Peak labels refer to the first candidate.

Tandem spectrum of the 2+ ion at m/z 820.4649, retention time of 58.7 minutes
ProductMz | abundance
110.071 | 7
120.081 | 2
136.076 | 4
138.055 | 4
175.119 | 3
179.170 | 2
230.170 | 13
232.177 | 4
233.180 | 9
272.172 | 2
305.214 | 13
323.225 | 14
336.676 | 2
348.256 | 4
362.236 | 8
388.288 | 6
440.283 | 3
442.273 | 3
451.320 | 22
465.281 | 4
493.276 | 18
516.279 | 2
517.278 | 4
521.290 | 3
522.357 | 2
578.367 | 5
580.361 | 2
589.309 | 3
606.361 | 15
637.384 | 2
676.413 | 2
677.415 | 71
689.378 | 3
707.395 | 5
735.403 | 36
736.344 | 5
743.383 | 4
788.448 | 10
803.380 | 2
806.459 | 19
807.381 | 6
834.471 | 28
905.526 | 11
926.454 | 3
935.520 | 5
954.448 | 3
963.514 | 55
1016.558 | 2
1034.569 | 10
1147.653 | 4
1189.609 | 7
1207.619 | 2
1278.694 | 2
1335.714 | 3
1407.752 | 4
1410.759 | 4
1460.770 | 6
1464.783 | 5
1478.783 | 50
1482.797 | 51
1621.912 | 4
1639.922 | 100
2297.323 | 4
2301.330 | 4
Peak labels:
305.21: intact tag
362.24: b1
451.32: y1
465.28: a2
493.28: b2
578.37: a3
580.36: y2
606.36: b3
677.42: y3
735.40: b4
788.45: y4-H2O
806.46: y4
834.47: b5
905.53: y5
935.52: a6
963.51: b6
1016.56: y6-H2O
1034.57: y6
1147.65: y7
1189.61: b8
1278.69: y8
1639.92: precursor
Putative peptide: (+304.21)-GMIEVEPEK(+304.21) (near certain)
Mods: a TMTpro tag on the N-terminus and a TMTpro tag on K9; Share of listed intensity explained: 63%; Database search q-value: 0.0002

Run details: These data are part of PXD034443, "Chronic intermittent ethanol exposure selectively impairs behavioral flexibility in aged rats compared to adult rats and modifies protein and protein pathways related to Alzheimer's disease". Species: Rattus norvegicus. The sample: material: hippocampus; time: aged (70 weeks old at start); tmt mix: ethanol gavage and water gavage rats; fraction: 20. Protease for the digest: trypsin. MS used: Q Exactive HF.